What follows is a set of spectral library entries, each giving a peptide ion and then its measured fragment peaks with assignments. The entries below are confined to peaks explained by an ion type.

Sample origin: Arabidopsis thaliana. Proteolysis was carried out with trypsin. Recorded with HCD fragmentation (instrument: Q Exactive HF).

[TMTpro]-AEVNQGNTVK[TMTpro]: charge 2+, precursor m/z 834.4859
305.21	31	tag ion
348.26	15	a(1)
376.25	50	b(1)
451.32	100	y(1)
477.30	14	a(2)
505.29	81	b(2)
550.39	26	y(2)
576.37	12	a(3)
604.36	44	b(3)
651.44	26	y(3)
690.41	5	a(4)
718.41	37	b(4)
765.48	12	y(4)
818.47	9	a(5)
822.50	39	y(5)
825.47	10	prec-H2O 2+
825.97	22	prec-NH3 2+
846.46	33	b(5)
903.48	13	b(6)
932.55	4	y(6)-H2O
933.53	8	y(6)-NH3
950.56	11	y(6)
989.53	6	a(7)
1017.53	21	b(7)
1047.57	8	y(7)-NH3
1064.60	25	y(7)
1100.57	10	b(8)-H2O
1101.55	5	b(8)-NH3
1118.58	26	b(8)
1163.67	11	y(8)
1199.63	9	b(9)-H2O
1217.65	20	b(9)
1292.71	9	y(9)
Certainty: secure, 99%

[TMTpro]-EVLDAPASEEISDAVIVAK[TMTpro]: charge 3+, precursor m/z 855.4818
102.06	5	Imm-E
141.10	3	internal AP-CO
169.10	7	internal AP
171.11	3	internal AV
199.07	5	internal SE-H2O
203.07	3	internal SD
215.14	3	internal EI-CO
217.08	11	internal SE
238.12	10	internal PAS-H2O
243.14	3	internal EI
256.13	7	internal PAS
259.09	7	internal EE
274.10	4	internal SDA
286.14	3	internal DAV
305.21	6	tag ion
346.12	9	internal SEE
385.17	5	internal PASE
434.26	10	b(1)
451.32	53	y(1)
514.21	18	internal PASEE
522.36	61	y(2)
533.33	10	b(2)
621.42	41	y(3)
627.30	3	internal PASEEI
646.41	10	b(3)
734.51	33	y(4)
761.44	35	b(4)
832.47	100	b(5)
833.58	7	y(5)
1000.56	19	b(7)
1019.65	3	y(7)
1216.64	8	b(9)
1345.68	14	b(10)
Certainty: secure, 99%

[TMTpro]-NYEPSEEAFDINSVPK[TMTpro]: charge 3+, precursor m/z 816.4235
102.06	7	Imm-E
120.08	14	Imm-F
136.08	3	Imm-Y
167.08	3	internal PS-H2O
184.07	3	internal NS-H2O
185.09	3	internal PS
201.09	2	internal EA
201.12	5	internal DI-CO
202.08	4	internal NS
219.11	3	internal AF
229.12	3	internal DI
259.09	3	internal EE
263.10	4	internal FD
274.69	3	y(2) 2+
296.12	8	internal EPS-H2O
305.21	10	tag ion
314.13	5	internal EPS
334.14	4	internal AFD
419.26	7	b(1)
443.18	16	internal EPSE
451.32	21	y(1)
463.18	2	internal EAFD
514.21	5	internal PSEEA
548.37	100	y(2)
554.32	2	a(2)
582.32	10	b(2)
647.44	4	y(3)
683.37	5	a(3)
711.36	76	b(3)
734.47	3	y(4)
848.52	3	y(5)
877.44	3	b(5)-H2O
895.45	7	b(5)
1006.48	2	b(6)-H2O
1024.49	11	b(6)
1224.57	8	b(8)
1486.67	7	b(10)
Certainty: secure, 99%

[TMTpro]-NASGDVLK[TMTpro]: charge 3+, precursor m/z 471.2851
145.06	3	internal SG
260.09	4	internal SGD
305.21	22	tag ion
419.26	19	b(1)
451.32	100	y(1)
462.30	4	a(2)
490.29	19	b(2)
564.40	31	y(2)
577.33	6	b(3)
634.35	6	b(4)
732.35	2	b(5)-NH3
749.37	63	b(5)
848.44	5	b(6)
Certainty: secure, 99%

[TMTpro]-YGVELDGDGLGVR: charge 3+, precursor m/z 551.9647
102.06	47	Imm-E
136.08	34	Imm-Y
145.06	5	internal DG-CO
158.09	11	y(1)-NH3
173.06	8	internal DG
175.12	33	y(1)
229.12	11	internal VE
274.19	6	y(2)
305.21	19	tag ion
331.21	18	y(3)
440.28	6	a(1)
468.28	29	b(1)
501.31	77	y(5)
525.30	100	b(2)
596.37	28	a(3)
616.34	14	y(6)
624.37	68	b(3)
673.36	51	y(7)
753.41	88	b(4)
770.38	9	y(8)-H2O
788.39	52	y(8)
Certainty: secure, 99%

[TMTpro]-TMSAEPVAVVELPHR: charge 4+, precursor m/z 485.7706
102.06	100	Imm-E
104.05	43	Imm-M
110.07	42	Imm-H
158.09	13	y(1)-NH3
175.12	66	y(1)
205.12	13	y(3) 2+
268.17	73	internal PVA
270.18	13	internal VAV
305.21	65	tag ion
367.23	26	internal PVAV
392.20	32	y(3)-NH3
406.26	84	b(1)
409.23	84	y(3)
522.32	58	y(4)
537.30	48	b(2)
596.34	15	a(3)
606.32	55	b(3)-H2O
624.33	66	b(3)
651.36	55	y(5)
667.38	17	a(4)
695.37	53	b(4)
750.43	66	y(6)
824.41	26	b(5)
849.49	31	y(7)
920.53	72	y(8)
1019.60	16	y(9)
Certainty: secure, 99%